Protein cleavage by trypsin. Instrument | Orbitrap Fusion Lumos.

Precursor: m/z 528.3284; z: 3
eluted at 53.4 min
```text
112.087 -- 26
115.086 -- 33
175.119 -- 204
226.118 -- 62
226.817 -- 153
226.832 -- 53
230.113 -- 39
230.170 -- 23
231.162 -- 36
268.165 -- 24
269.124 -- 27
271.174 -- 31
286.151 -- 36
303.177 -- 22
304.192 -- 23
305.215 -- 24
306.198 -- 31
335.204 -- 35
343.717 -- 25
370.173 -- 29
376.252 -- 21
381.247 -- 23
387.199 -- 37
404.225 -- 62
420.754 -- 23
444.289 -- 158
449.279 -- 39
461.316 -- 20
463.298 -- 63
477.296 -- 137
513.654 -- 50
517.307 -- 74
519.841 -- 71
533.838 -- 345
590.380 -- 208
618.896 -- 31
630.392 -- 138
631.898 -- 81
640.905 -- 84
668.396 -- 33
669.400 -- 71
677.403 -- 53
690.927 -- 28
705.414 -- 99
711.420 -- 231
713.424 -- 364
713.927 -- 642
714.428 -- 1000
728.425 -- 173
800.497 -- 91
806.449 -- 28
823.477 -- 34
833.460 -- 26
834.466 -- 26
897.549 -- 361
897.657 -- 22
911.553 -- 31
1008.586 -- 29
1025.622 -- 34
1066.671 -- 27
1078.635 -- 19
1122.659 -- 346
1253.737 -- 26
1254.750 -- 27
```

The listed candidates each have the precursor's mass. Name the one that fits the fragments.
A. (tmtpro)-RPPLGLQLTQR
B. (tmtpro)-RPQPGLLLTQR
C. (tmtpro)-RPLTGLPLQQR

Best fit: B

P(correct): 99%
Matched peaks: 175.119 = y1 +R; 303.177 = y2 +Q; 404.225 = y3 +T; 517.307 = y4 +L; 630.392 = y5 +L; 800.497 = y7 +GL; 897.549 = y8 +P; 449.279 = y8(2+); 1122.659 = y10 +PQ; 461.316 = b1 +(tmtpro)-R; 231.162 = b1(2+); 343.717 = b3(2+) +PQ; 420.754 = b5(2+) +PG; 477.296 = b6(2+) +L; 1066.671 = b7 +L; 533.838 = b7(2+); 590.380 = b8(2+) +L; 640.905 = b9(2+) +T; 286.151 = y2-NH3; 387.199 = y3-NH3; 1008.586 = y9-NH3; 271.174 = b2-NH3(2+); 669.400 = b3-NH3; 335.204 = b3-NH3(2+); 823.477 = b5-NH3; 631.898 = b9-H2O(2+); 226.118 = int PQ; 230.113 = int TQ; 268.165 = int PGL; 381.247 = int PGLL; 112.087 = R-NH3 immonium; 305.215 = cleaved tag